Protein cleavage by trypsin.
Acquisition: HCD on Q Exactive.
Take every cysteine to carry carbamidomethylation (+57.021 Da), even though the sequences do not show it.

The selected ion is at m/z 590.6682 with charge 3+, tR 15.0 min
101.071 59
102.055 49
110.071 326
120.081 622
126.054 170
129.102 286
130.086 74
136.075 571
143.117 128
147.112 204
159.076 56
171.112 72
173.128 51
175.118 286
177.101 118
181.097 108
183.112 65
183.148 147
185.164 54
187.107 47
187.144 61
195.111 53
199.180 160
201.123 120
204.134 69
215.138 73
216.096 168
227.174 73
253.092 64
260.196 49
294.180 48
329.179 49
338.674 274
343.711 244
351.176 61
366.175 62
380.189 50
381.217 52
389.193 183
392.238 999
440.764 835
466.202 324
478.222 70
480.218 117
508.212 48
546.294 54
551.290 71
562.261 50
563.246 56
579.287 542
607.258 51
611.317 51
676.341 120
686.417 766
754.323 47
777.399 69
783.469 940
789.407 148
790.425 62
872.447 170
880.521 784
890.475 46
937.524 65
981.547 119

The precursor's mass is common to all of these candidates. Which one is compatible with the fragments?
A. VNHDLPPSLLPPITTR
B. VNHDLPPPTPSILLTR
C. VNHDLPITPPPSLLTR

VNHDLPITPPPSLLTR, candidate C.

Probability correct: 0.99
Annotated peaks: y1 = 175.118 | y6 = 686.417 | y6^2 = 343.711 | y7 = 783.469 | y7^2 = 392.238 | y8 = 880.521 | y8^2 = 440.764 | b3 = 351.176 | b4 = 466.202 | b5 = 579.287 | b6 = 676.341 | b6^2 = 338.674 | b8 = 890.475 | b5-NH3 = 562.261 | a5 = 551.290 | int. SL-CO = 173.128 | int. SL-H2O = 183.112 | int. IT-CO = 187.144 | int. PP = 195.111 | int. LL-CO = 199.180 | int. SL = 201.123 | int. IT = 215.138 | int. LL = 227.174 | int. HD = 253.092 | int. HDL = 366.175 | int. NHDL = 480.218 | imm. H = 110.071